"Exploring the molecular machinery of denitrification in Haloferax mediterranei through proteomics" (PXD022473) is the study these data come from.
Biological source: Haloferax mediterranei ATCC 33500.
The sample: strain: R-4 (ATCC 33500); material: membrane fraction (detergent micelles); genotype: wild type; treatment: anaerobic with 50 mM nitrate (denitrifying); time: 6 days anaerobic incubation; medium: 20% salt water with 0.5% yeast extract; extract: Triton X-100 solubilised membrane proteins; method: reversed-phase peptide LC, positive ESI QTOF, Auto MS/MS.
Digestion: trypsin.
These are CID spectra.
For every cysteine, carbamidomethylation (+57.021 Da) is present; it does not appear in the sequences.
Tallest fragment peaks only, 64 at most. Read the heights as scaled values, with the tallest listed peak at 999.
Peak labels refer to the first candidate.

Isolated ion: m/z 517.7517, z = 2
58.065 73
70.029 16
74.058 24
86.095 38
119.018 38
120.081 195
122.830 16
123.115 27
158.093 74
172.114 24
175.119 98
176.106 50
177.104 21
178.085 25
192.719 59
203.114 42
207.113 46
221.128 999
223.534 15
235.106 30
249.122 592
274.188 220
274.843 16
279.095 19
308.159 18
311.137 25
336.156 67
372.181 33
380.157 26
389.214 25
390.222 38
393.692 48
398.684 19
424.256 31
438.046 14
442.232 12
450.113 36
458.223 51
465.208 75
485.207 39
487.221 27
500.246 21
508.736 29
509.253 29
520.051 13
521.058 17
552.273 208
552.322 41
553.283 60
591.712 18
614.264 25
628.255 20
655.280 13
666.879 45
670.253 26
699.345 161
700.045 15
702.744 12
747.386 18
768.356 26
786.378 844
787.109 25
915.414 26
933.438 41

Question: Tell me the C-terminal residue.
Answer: Arginine (R).

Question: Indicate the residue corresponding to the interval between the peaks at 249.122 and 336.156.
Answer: gap=87.034; residue=serine (S); residue mass=87.032

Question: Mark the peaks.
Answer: 175.12 y1 +R, 274.19 y2 +V, 389.21 y3 +D, 552.27 y4 +Y, 699.35 y5 +F, 786.38 y6 +S, 393.69 y6^2, 933.44 y7 +F, 249.12 b2 +TF, 336.16 b3 +S, 158.09 y1-17, 372.18 y3-17, 768.36 y6-18, 458.22 y7-18^2, 465.21 b4-18, 221.13 a2, 308.16 a3, 207.11 int(FS-28), 235.11 int(FS), 311.14 int(FY), 120.08 imm(F)

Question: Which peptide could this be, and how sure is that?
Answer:
1) TFSFYDVR (very high)

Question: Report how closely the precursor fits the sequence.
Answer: Expected m/z 517.7507; deviation +1.9 ppm.